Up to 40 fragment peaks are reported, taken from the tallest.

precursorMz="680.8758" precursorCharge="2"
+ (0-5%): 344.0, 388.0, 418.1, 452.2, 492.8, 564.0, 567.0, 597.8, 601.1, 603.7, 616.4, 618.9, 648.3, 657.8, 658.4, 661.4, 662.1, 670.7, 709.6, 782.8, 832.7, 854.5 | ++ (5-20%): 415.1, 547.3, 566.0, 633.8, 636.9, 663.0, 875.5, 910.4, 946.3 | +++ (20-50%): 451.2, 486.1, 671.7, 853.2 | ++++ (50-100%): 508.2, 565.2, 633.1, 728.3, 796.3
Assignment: (+42.01)-STIAAFYGGK(+304.21)
Chance of being right: 0.99
Not ruled out: none close
Modifications: acetylation on the N-terminus and a TMTpro tag on K10
Precursor mass error: +0.8 ppm
Share of listed intensity explained: 86%
Cleavages seen: 8 of 9
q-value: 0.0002
Protein match: Fatty acyl-CoA reductase 2 (FAR2, Q96K12)
Residues: 2-11
Observed mass: 1359.737 Da
Ion assignments: 451.2 (y1); 508.2 (y2); 565.2 (y3); 728.3 (y4); 875.5 (y5); 946.3 (y6); 616.4 (y9^2); 344.0 (b3); 415.1 (b4); 486.1 (b5); 633.1 (b6); 796.3 (b7); 853.2 (b8); 910.4 (b9); 547.3 (y3-18); 671.7 (prec-18^2); 452.2 (y1 isotope); 566.0 (y3 isotope)

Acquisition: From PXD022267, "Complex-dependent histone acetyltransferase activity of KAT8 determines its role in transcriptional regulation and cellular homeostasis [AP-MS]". Sample from Homo sapiens. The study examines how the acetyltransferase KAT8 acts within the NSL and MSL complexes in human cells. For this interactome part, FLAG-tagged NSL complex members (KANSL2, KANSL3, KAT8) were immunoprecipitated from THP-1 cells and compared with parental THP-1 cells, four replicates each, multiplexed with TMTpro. Sample details: strain: THP-1; material: cells, anti-FLAG immunoprecipitate; treatment: anti-FLAG pull-down; mixed bait: parental, FLAG-KANSL2, FLAG-KANSL3, FLAG-KAT8. The sample was digested using trypsin. Data were collected with CID fragmentation on Orbitrap Fusion Lumos. The fragment scans are low resolution (about ±0.5 m/z).